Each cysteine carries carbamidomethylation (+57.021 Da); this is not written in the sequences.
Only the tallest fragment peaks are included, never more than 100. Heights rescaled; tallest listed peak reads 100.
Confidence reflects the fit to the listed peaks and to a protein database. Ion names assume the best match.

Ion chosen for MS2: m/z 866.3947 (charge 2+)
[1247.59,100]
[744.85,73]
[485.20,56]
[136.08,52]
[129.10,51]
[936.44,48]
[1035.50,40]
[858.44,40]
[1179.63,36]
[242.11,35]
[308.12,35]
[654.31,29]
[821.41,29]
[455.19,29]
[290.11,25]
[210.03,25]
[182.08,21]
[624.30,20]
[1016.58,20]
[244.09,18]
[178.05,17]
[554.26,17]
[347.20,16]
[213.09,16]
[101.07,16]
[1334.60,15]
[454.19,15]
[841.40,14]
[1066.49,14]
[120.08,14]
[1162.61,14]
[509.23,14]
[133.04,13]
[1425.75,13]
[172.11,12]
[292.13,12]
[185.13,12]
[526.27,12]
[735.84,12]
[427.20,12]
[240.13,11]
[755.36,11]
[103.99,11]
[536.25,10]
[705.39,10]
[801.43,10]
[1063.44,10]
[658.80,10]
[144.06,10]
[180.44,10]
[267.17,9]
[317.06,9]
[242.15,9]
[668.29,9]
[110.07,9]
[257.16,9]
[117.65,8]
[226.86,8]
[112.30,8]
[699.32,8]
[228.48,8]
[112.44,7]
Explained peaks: 101.07 -> a2 | 136.08 -> Y immonium | 182.08 -> y1 | 213.09 -> int DP | 242.11 -> int PGS | 244.09 -> b3 | 454.19 -> int PGSPD | 485.20 -> b6 | 624.30 -> y11^2+ | 658.80 -> y12-H2O^2+ | 735.84 -> y14-H2O^2+ | 744.85 -> y14^2+ | 821.41 -> y7 | 936.44 -> y8 | 1035.50 -> y9 | 1247.59 -> y11 | 1334.60 -> y12
Peptide: GADPGSPDVN[Deamidated]GRTPIDY - fairly high, 90%
Mods: deamidation on N10 | Chemical formula: C73H110N20O29 | Precursor mass error: +0.1 ppm | Backbone bonds with an ion: 7 of 16 | Measured neutral mass: 1730.775 Da | Residues whose order the peaks leave open: G1-D3, P4-G5, P7-D8, G11-D16

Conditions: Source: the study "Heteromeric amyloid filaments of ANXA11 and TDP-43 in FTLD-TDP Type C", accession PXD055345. Sample organism: Homo sapiens. Sample conditions: material: prefrontal cortex, sarkosyl-insoluble filament extract; clinical group: FTLD-TDP type C; extract: sarkosyl-insoluble, chymotrypsin digest; fraction: 1. The proteins were cleaved with chymotrypsin. How were the spectra acquired? On Q Exactive Plus, using HCD.